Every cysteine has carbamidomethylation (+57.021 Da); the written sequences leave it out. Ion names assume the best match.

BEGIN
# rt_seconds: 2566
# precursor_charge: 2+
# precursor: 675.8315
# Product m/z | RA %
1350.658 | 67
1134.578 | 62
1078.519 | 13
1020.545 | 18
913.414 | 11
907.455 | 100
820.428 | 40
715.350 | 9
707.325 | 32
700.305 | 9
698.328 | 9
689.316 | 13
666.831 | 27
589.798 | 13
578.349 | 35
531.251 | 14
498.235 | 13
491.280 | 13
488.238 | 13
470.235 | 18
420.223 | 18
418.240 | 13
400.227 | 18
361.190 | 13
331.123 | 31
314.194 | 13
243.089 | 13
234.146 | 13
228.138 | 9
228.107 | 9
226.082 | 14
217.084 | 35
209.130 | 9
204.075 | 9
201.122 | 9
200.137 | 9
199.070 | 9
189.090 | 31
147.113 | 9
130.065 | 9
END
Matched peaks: y1 = 147.11, a2 = 189.09, b2-H2O = 199.07, int(LS) = 201.12, b2 = 217.08, y2 = 234.15, b3 = 331.12, y3 = 420.22, b5 = 531.25, prec-H2O++ = 666.83, y6-H2O = 689.32, y6 = 707.33, y7 = 820.43, y8 = 907.46, b9-H2O = 913.41, y9 = 1020.55, y10 = 1134.58, prec = 1350.66
Sequence: SENLSLSEAWSK (99%)
PTMs: none
Mass error: +1.6 ppm
Backbone bonds with an ion: 8 of 11
Residues the ladder does not order: S1-E2, S7-A9

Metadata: Recorded for this sample: organism: Physcomitrella patens. Proteins were cut into peptides with trypsin. For these measurements the instrument was TripleTOF 5600.